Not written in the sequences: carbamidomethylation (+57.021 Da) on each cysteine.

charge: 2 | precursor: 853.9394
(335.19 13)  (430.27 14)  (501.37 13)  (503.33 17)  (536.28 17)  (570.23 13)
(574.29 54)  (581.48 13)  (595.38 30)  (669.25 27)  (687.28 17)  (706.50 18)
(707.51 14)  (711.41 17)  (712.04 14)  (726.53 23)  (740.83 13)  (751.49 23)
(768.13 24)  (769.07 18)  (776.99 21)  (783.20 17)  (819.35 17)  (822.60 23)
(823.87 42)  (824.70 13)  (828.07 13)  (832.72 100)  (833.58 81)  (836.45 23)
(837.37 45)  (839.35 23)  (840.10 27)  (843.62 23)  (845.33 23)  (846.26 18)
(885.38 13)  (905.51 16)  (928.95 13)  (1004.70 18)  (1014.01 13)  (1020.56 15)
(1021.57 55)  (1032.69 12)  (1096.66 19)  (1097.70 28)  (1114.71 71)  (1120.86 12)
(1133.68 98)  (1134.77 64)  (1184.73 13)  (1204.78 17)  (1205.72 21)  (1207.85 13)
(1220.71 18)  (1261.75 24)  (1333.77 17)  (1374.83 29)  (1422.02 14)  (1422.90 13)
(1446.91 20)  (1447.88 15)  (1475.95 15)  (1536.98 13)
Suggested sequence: [Carbamyl]-VIMWNDFRDIINK, 0.30
Fragment ions: 669.25 is b5-H2O; 687.28 is b5; 726.53 is y11^2; 783.20 is y12^2; 905.51 is y7; 1020.56 is y8; 1220.71 is b9; 1333.77 is b10; 1446.91 is b11; 1447.88 is b11+i

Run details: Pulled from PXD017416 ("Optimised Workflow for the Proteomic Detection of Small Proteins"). The sample originates from Bacillus subtilis subsp. subtilis str. 168. Experimental condition: strain: 168 trp+; material: cells; extract: Lys-C digest; method: LTQ Orbitrap Elite, CID. The fragmentation method was CID. Fragment m/z values are accurate only to about 0.5.